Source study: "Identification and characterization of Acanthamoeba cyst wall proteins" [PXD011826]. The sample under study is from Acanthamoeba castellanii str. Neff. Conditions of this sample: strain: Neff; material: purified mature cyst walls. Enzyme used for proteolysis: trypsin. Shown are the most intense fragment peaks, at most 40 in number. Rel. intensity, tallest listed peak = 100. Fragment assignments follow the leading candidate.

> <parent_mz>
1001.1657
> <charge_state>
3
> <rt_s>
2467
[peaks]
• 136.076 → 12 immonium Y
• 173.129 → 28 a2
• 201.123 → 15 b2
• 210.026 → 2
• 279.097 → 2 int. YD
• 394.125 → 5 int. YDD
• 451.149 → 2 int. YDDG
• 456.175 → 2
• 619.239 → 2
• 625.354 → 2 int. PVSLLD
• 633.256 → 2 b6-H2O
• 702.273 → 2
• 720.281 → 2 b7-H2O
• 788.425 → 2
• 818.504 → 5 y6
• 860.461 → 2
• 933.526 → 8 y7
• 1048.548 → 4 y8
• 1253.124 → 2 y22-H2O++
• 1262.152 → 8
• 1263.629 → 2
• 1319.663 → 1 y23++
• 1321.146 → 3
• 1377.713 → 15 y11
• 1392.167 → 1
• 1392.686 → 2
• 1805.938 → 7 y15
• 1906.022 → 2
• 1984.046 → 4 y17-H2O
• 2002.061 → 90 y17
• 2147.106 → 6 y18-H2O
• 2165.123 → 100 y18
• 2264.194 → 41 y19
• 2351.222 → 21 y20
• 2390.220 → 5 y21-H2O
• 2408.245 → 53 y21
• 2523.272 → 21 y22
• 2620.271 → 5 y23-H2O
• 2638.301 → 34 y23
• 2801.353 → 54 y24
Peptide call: TVYDDGSVYPVSLLDITDDDIINRFR (prob. 99%)
PTMs: none | Molecular formula: C133H205N33O46 | Calculated monoisotopic mass: 3000.4716 Da | Mass error: +1.2 ppm | Intensity explained: 95% | Backbone bonds with an ion: 13 of 25 | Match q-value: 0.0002 | From protein: Ribosomal protein L10, putative (ACA1_271380, L8GPQ3) | Location: 192-217 | Protein's organism: Acanthamoeba castellanii | Precursor neutral mass: 3000.475 Da | Stretches of unproven order: T1-V2, P10-V11, S12-D15, I16-D18, I21-R26